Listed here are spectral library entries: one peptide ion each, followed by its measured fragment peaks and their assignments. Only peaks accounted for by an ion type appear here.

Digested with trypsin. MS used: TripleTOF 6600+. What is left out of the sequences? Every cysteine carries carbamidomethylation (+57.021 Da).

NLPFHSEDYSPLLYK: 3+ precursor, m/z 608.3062
120.079; 0.17 (Imm-F) / 129.102; 0.17 (y1-H2O) / 130.085; 0.17 (y1-NH3) / 200.140; 1.00 (a2) / 228.134; 0.17 (b2) /
310.173; 0.17 (y2) / 633.398; 0.17 (y5) / 749.861; 0.17 (y12²⁺) / 798.386; 0.84 (y13²⁺) / 883.482; 0.26 (y7) /
1103.489; 0.07 (b9) / 1127.550; 0.07 (y9) / 1214.591; 0.17 (y10)
Probability correct: 99%

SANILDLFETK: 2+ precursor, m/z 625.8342
273.120; 0.41 (b3) / 386.199; 0.32 (b4) / 637.350; 0.14 (y5) / 752.385; 0.38 (y6) / 857.419; 0.18 (b8-NH3) /
865.466; 1.00 (y7) / 978.537; 0.14 (y8) / 1092.586; 0.24 (y9)
Probability correct: 95%